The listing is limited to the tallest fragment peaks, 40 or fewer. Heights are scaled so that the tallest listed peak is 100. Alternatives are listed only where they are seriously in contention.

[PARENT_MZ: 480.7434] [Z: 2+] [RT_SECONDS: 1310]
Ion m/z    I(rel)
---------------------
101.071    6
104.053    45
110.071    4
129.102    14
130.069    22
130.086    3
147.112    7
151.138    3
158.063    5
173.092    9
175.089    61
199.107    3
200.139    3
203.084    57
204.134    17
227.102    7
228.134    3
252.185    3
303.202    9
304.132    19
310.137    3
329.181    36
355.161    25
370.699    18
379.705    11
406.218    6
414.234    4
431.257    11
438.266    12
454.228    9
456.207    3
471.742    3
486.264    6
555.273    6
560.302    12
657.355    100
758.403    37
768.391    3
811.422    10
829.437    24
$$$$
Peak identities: 147.112 = y1 +K, 204.134 = y2 +G, 303.202 = y3 +V, 431.257 = y4 +Q, 560.302 = y5 +E, 657.355 = y6 +P, 329.181 = y6^2, 758.403 = y7 +T, 379.705 = y7^2, 829.437 = y8 +A, 203.084 = b2 +MA, 304.132 = b3 +T, 129.102 = y1-H2O, 130.086 = y1-NH3, 414.234 = y4-NH3, 370.699 = y7-H2O^2, 811.422 = y8-H2O, 406.218 = y8-H2O^2, 175.089 = a2, 471.742 = precursor-H2O^2, 173.092 = internal AT, 199.107 = internal TP, 200.139 = internal QV-CO, 227.102 = internal PE, 228.134 = internal QV, 355.161 = internal PEQ, 454.228 = internal PEQV, 456.207 = internal TPEQ, 101.071 = immonium Q, 104.053 = immonium M
Best hit: MATPEQVGK
Certainty: 0.99
Molecular formula: C40H69N11O14S
Theoretical neutral mass: 959.4746 Da
Precursor mass error: -2.5 ppm
Intensity explained: 89%
Backbone bonds with an ion: 8 of 8
Protein: X-ray repair cross-complementing protein 6 (XRCC6, P12956)
Species: Homo sapiens
Neutral mass: 959.472 Da

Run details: The sample was obtained from Homo sapiens. Experimental condition: extract: whole proteome; method: triplex SILAC (light/medium/heavy), basic reversed-phase fractionation, Q Exactive; silac mix: light lenalidomide 1 uM, medium lenalidomide 10 uM, heavy DMSO; fraction: 10. These are HCD spectra.